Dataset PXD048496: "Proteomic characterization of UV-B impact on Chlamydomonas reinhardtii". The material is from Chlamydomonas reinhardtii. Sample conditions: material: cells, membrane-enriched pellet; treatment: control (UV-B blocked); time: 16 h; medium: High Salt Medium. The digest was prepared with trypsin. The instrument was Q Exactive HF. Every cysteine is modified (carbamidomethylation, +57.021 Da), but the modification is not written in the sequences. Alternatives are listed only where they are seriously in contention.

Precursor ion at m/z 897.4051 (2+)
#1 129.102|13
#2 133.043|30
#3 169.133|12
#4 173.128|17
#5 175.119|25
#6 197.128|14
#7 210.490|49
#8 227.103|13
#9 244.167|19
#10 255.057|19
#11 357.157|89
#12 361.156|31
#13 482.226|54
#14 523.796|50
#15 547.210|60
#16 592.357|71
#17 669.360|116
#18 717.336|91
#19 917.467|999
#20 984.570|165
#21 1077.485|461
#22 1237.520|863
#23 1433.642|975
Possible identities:
1) TVCPVCCPGSSATIER, probability 90%
Modifications: only the fixed ones; Molecular formula: C71H120N22O26S3; Precursor mass error: +2.8 ppm; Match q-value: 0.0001; Taxon: Chlamydomonas reinhardtii; Order taken from the database: T1-C3, P4-V5, P8-E15
Peak annotations:
- 133.043: imm C(cam)
- 169.133: int PV-CO
- 173.128: a2
- 175.119: y1
- 197.128: int PV
- 357.157: int VCP
- 361.156: b3
- 717.336: y13^2
- 917.467: y9
- 1077.485: y10
- 1237.520: y11
- 1433.642: y13